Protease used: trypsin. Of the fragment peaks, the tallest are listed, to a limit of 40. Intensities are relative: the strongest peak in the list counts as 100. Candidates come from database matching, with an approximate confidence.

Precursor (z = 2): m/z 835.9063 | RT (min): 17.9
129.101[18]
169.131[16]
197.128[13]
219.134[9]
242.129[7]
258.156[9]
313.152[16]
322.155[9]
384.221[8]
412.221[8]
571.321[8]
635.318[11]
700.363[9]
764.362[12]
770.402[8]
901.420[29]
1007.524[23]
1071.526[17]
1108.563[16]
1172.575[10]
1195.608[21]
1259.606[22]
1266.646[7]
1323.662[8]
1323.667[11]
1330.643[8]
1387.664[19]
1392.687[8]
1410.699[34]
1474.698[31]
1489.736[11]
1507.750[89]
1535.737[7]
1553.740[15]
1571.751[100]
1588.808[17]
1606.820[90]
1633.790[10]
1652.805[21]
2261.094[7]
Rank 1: VPSGASTGIHEALEM(ox)R (0.90)
Mods: oxidation on M15 | Elemental formula: C69H115N21O25S | Monoisotopic mass: 1669.8094 Da | Observed mass: 1669.798 Da
Peak assignments: a(2) (169.131), b(2) (197.128), y(2)-CH4SO (258.156), int PSGA (313.152), y(2) (322.155), b(5) (412.221), y(5)-CH4SO (571.321), y(5) (635.318), y(6)-CH4SO (700.363), y(6) (764.362), b(9) (770.402), y(7) (901.420), y(9)-CH4SO (1007.524), y(9) (1071.526), y(10) (1172.575), y(11)-CH4SO (1195.608), y(11) (1259.606), y(12)-CH4SO (1266.646), y(13)-CH4SO (1323.667), y(12) (1330.643), y(13) (1387.664), y(14)-CH4SO (1410.699), y(14) (1474.698), y(15)-CH4SO (1507.750), y(15)-H2O (1553.740), y(15) (1571.751)